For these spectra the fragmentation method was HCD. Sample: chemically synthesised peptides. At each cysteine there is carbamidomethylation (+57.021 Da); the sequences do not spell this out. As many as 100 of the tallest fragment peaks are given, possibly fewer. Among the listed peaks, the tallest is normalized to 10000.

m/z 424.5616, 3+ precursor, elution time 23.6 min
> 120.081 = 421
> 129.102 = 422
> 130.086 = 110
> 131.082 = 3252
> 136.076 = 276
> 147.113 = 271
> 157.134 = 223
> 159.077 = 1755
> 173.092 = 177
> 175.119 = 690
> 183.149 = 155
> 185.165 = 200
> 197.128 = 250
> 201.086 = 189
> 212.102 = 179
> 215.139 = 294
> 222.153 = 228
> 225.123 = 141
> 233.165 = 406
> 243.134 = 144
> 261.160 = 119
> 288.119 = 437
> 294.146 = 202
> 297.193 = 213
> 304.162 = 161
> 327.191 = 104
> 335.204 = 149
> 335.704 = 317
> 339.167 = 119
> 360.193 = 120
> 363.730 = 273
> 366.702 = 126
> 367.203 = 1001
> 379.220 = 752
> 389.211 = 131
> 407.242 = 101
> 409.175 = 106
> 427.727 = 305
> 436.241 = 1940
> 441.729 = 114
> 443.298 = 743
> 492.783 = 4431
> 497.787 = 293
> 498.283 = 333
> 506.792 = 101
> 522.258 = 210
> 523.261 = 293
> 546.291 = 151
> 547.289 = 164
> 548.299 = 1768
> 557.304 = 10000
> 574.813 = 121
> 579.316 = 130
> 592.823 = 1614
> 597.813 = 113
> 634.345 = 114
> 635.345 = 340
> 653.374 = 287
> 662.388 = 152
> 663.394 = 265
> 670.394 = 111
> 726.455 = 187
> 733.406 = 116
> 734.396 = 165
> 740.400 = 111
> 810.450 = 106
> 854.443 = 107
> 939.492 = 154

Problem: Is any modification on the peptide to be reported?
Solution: No.

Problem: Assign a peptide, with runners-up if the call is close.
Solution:
1) SAELNSPLRER, confident, 99%

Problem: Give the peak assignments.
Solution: [(175.119, "y(1)"), (304.162, "y(2)"), (670.394, "y(5)"), (335.704, "y(5)^2"), (379.220, "y(6)^2"), (436.241, "y(7)^2"), (492.783, "y(8)^2"), (557.304, "y(9)^2"), (592.823, "y(10)^2"), (159.077, "b(2)"), (288.119, "b(3)"), (653.374, "y(5)-NH3"), (327.191, "y(5)-NH3^2"), (740.400, "y(6)-NH3"), (854.443, "y(7)-NH3"), (427.727, "y(7)-NH3^2"), (548.299, "y(9)-H2O^2"), (131.082, "a(2)"), (173.092, "internal-AE-CO"), (201.086, "internal-AE"), (215.139, "internal-EL-CO"), (225.123, "internal-EL-H2O"), (243.134, "internal-EL")]